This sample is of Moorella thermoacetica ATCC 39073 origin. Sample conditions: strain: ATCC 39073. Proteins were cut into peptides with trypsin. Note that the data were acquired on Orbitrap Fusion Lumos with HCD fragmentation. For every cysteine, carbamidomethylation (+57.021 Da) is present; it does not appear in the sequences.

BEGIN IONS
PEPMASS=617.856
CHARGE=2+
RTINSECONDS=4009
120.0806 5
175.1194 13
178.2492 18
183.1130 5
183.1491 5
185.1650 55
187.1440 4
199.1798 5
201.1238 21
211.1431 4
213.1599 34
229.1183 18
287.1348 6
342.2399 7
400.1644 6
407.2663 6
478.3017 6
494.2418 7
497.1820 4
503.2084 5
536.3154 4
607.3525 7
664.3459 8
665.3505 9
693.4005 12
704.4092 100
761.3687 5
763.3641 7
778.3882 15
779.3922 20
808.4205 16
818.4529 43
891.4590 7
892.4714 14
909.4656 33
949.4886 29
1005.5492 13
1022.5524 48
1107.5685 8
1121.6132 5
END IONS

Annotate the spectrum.
407.2663	y3
478.3017	y4
693.4005	y6
808.4205	y7
909.4656	y8
1022.5524	y9
1121.6132	y10
213.1599	b2
891.4590	y8-H2O
185.1650	a2
120.0806	imm(F)

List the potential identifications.
IVITDSQAFLK - firm, 99%
Likely interfering peptide: GAGTMNPATFLR (2+), giving y1 175.1194, b4 287.1348, y4 536.3154, y5 607.3525, y6 704.4092, y7 818.4529, y8 949.4886, y10 1107.5685